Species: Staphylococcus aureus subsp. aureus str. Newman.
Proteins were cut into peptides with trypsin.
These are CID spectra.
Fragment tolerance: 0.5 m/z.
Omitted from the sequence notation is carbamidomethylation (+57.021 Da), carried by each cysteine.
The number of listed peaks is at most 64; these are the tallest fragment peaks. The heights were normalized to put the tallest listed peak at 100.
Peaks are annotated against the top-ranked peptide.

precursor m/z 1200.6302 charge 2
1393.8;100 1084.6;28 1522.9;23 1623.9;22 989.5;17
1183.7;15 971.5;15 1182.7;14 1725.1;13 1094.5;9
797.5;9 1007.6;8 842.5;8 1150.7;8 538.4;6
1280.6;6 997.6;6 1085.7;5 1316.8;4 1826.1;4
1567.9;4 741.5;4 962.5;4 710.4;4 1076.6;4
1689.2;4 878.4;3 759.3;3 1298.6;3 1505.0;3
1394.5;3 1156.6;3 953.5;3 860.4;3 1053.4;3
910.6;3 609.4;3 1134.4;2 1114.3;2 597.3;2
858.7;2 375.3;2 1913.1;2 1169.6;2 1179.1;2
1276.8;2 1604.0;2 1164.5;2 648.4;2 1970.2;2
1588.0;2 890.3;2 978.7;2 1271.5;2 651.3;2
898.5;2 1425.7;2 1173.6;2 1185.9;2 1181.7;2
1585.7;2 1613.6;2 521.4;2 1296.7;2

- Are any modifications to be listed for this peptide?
  No.

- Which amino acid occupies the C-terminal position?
  Lysine, K.

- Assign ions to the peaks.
  y3 +DIK: 375.3
y4 +Y: 538.4
y5 +A: 609.4
y6 +T: 710.4
y7 +S: 797.5
y8 +L: 910.6
y9 +S: 997.6
y10 +S: 1084.6
y11 +V: 1183.7
y13 +PI: 1393.8
y14 +E: 1522.9
y15 +T: 1623.9
y16 +T: 1725.1
y17 +T: 1826.1
y18 +S: 1913.1
y19 +G: 1970.2
y21²⁺ +FA: 1094.5
b10: 1007.6
b13 +PIV: 1316.8
b16 +SSL: 1604.0
y4-NH3: 521.4
b9-H2O: 860.4
b10-H2O: 989.5
a7: 648.4
a11: 1076.6
y10 iso1: 1085.7

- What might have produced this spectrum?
  LVFAGSTTTEPIVSSLSTAYDIK (99%)

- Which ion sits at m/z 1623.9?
  m/z: 1623.9 | Ion: y15 | Description: the last 15 residues (TEPIVSSLSTAYDIK), charge 1+